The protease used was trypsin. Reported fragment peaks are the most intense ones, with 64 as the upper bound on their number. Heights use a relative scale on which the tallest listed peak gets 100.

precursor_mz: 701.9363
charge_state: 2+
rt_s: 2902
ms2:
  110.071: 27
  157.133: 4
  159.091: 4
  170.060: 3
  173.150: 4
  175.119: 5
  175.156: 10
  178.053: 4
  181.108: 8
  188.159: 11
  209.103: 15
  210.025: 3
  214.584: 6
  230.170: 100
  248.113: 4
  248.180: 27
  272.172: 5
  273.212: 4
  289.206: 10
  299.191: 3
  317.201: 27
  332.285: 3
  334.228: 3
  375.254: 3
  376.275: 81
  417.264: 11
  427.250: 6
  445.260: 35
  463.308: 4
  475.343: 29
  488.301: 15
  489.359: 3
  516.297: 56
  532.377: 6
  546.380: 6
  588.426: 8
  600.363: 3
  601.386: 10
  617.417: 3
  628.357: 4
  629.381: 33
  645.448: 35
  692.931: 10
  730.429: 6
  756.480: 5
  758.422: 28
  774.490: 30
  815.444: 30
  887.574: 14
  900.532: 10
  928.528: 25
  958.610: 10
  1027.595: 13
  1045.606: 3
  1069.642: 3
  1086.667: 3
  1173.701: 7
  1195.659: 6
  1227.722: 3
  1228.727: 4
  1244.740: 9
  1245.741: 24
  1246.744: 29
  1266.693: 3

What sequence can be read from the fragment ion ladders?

Precursor m/z 701.9363, charge 2+, neutral mass 1401.858 Da.

y ladder as read from the C-terminus, with water plus a proton (19.018) as the base:
y1 376.275: +357.257 = K(+229.16)
y2 475.343: +99.068 = V
y3 588.426: +113.083 = L/I
y4 645.448: +57.022 = G
y5 774.490: +129.042 = E
y6 887.574: +113.084 = L/I
y7 958.610: +71.036 = A
y8 1086.667: +128.057 = Q
From the last y ion up to MH+: 316.20 = S with the terminal +229.16

Reading the b ions from the N-terminus, with a proton (1.007) as the start:
b1 317.201: +316.194 = S with the terminal +229.16
b2 445.260: +128.059 = Q
b3 516.297: +71.037 = A
b4 629.381: +113.084 = L/I
b5 758.422: +129.041 = E
b6 815.444: +57.022 = G
b7 928.528: +113.084 = L/I
b8 1027.595: +99.067 = V
Final b -> MH+ less water: 357.26 = K(+229.16)

[TMT6plex]-SQAIEGLVK[TMT6plex], calculated mass 1401.860 Da, is the peptide that was matched. These steps cannot tell L from I.

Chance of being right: 99%
Labelled peaks:
- whole tag, 230.17
- a1, 289.21
- b1, 317.20
- y1, 376.28
- a2, 417.26
- b2-H2O, 427.25
- b2, 445.26
- y2, 475.34
- a3, 488.30
- b3, 516.30
- y3, 588.43
- a4, 601.39
- b4, 629.38
- y4, 645.45
- precursor-H2O++, 692.93
- a5, 730.43
- y5-H2O, 756.48
- b5, 758.42
- y5, 774.49
- b6, 815.44
- y6, 887.57
- a7, 900.53
- b7, 928.53
- y7, 958.61
- b8, 1027.60
- y8-NH3, 1069.64
- y8, 1086.67